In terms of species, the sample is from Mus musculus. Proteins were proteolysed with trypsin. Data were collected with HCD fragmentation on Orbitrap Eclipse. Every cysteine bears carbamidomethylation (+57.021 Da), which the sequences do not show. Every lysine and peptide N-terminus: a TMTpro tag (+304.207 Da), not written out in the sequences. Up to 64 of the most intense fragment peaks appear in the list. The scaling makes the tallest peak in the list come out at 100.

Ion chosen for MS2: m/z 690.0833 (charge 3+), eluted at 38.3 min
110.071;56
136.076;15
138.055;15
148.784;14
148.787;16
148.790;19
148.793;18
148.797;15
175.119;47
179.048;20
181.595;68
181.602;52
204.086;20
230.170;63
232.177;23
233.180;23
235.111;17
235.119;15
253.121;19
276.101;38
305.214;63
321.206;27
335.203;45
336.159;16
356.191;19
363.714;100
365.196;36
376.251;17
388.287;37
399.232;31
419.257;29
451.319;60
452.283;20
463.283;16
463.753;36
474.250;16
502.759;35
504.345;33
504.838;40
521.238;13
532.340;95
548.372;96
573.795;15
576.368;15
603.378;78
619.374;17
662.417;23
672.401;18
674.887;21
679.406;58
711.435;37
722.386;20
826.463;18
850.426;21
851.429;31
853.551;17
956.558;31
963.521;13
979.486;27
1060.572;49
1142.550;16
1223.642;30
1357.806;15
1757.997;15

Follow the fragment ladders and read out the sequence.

Precursor m/z 690.0833, charge 3+, neutral mass 2067.228 Da.

y ladder as read from the C-terminus, with water plus a proton (19.018) as the base:
y1 451.319: +432.301 = K(+304.21)
y2 548.372: +97.053 = P
y3 711.435: +163.063 = Y
y4 826.463: +115.028 = D
y5 963.521: +137.058 = H
y6 1060.572: +97.051 = P
From the last y ion to the intact peptide (MH+): 1007.66 = an open gap

Stepping through the b ions from the N-terminus, beginning from a proton (1.007):
b2 463.283: +462.276 = a gap consistent with A + S, or G + T, after taking off the terminal +304.21
b3 576.368: +113.085 = L/I
b(n) 1357.806: +781.438 = an open gap
From the last b ion up to MH+ less water: 692.42 = an open gap

Given the precursor mass, the b ion at 576.368 and the y ion at 1060.572 break bonds that are 432.30 apart: K(+304.21)

Putting the steps together: <462.276>LKPHDYPK. This is not a full sequence. L stands for leucine or isoleucine, which have the same mass.

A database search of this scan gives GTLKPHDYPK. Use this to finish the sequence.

[TMTpro]-GT weighs 462.276, for the gap of 462.276.
Total: 2067.230 Da calculated, 2067.228 Da from the precursor.

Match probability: 0.99
Peak assignments: 451.319 -> y1 | 548.372 -> y2 | 711.435 -> y3 | 826.463 -> y4 | 963.521 -> y5 | 1060.572 -> y6 | 463.283 -> b2 | 576.368 -> b3 | 504.838 -> b4^2 | 1357.806 -> b7 | 679.406 -> b7^2 | 110.071 -> Imm-H | 136.076 -> Imm-Y | 305.214 -> cleaved tag